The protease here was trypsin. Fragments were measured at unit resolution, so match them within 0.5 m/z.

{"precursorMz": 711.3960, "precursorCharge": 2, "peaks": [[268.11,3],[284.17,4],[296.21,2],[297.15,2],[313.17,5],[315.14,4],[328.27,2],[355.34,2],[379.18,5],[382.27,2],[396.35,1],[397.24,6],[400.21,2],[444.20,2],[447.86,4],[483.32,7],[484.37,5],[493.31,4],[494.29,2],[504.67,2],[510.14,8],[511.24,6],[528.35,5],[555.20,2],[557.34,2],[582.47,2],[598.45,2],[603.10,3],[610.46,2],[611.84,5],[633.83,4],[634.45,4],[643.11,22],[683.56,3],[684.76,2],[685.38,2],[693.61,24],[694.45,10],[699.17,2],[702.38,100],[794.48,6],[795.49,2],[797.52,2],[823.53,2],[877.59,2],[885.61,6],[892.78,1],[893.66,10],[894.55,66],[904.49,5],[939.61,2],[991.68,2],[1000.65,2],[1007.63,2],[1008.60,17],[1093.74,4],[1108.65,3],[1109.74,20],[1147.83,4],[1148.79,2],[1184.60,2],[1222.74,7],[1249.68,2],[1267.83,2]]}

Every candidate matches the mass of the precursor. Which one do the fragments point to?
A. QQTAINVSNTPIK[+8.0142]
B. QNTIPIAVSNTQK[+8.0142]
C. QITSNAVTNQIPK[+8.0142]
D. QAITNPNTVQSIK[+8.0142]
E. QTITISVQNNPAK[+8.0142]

It is D, QAITNPNTVQSIK[+8.0142]. Matched b and y ions per candidate: 2 for A, 3 for B, 2 for C, 18 for D and 3 for E.

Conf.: near certain
Peak identities: 268.11 = y2; 355.34 = y3; 483.32 = y4; 582.47 = y5; 683.56 = y6; 797.52 = y7; 894.55 = y8; 447.86 = y8²⁺; 1008.60 = y9; 1109.74 = y10; 1222.74 = y11; 611.84 = y11²⁺; 313.17 = b3; 528.35 = b5; 1267.83 = b12; 296.21 = b3-NH3; 397.24 = b4-NH3; 1249.68 = b12-H2O; 702.38 = parent-H2O²⁺